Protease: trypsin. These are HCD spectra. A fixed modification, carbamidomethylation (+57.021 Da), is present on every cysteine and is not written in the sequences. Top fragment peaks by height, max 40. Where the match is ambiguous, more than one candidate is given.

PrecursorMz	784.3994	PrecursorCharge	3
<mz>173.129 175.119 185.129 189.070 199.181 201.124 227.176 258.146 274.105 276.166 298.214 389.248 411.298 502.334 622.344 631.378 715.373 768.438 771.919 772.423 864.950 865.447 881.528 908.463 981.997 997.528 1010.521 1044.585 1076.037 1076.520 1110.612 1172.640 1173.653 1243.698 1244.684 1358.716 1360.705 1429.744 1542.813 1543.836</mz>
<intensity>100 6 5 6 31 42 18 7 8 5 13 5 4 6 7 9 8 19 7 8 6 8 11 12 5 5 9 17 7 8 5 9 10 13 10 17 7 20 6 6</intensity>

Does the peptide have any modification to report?
Modifications to report: none.

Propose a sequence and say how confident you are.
{"TVMGFSGELADAQYLHELLTR": "99%"}

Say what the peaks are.
m/z 173.129: a2
m/z 201.124: b2
m/z 199.181: int. LL-CO
m/z 1429.744: y12
m/z 768.438: y6
m/z 227.176: int. LL
m/z 1358.716: y11
m/z 1044.585: y8
m/z 1243.698: y10
m/z 908.463: y16^2+
m/z 881.528: y7
m/z 1173.653: y9 isotope
m/z 1010.521: y18^2+
m/z 1172.640: y9
m/z 631.378: y5
m/z 772.423: y13^2+ isotope
m/z 715.373: y12^2+
m/z 865.447: y15^2+ isotope
m/z 274.105: int. SGE
m/z 622.344: y10^2+
m/z 771.919: y13^2+
m/z 1076.037: y19^2+
m/z 864.950: y15^2+
m/z 502.334: y4
m/z 189.070: int. MG
m/z 175.119: y1
m/z 1542.813: y13
m/z 389.248: y3
m/z 276.166: y2
m/z 185.129: int. LA
m/z 981.997: y17^2+

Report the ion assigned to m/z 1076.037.
That's y19^2+ at m/z 1076.037, in other words the last 19 residues (MGFSGELADAQYLHELLTR), charge 2+.

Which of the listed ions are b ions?
b2.

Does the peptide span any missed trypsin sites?
None present.